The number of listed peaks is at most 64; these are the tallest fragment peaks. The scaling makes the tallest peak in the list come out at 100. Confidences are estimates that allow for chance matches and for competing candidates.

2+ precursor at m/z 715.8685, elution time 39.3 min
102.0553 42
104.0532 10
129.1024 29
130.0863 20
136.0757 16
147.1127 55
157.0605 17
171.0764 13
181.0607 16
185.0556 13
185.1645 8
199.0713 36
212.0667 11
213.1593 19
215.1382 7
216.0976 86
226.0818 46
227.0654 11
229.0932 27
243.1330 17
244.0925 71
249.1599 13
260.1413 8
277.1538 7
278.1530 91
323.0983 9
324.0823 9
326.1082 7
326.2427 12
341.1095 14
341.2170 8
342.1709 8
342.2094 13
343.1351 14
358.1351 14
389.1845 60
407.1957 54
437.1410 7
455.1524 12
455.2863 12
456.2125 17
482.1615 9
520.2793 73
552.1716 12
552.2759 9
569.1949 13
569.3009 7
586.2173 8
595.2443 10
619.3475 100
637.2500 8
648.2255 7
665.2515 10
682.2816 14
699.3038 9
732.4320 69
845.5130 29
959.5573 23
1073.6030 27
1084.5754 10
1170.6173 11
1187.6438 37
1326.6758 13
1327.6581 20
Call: NENNNLIVIEMK
Chance of being right: 99%
Also possible: n/a
PTMs: none; Molecular formula: C60H103N17O21S; Theoretical neutral mass: 1429.7235 Da; Precursor error: -0.7 ppm; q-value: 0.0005; Neutral mass: 1429.722 Da
Fragment annotation: y5 = 619.35 | y2 = 278.15 | a2 = 216.10 | y4 = 520.28 | b2 = 244.09 | y6 = 732.43 | y3-H2O = 389.18 | y1 = 147.11 | y3 = 407.20 | b2-H2O = 226.08 | imm E = 102.06 | y10 = 1187.64 | y1-H2O = 129.10 | y7 = 845.51 | NN internal = 229.09 | y9 = 1073.60 | y8 = 959.56 | y1-NH3 = 130.09 | IV internal = 213.16 | IE internal = 243.13 | b3 = 358.14 | b6-NH3 = 682.28 | NNN internal = 343.14 | b3-NH3 = 341.11 | b5-NH3 = 569.19 | LIV internal = 326.24 | b4-NH3 = 455.15 | IVIE internal = 455.29 | b2-NH3 = 227.07 | y10-NH3 = 1170.62 | imm M = 104.05 | b6 = 699.30 | y2-H2O = 260.14 | NLI internal = 341.22 | b5 = 586.22 | IV-CO internal = 185.16 | IE-CO internal = 215.14

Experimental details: The protease here was trypsin. The mass spectrometer used was Q Exactive HF, with HCD as the fragmentation method.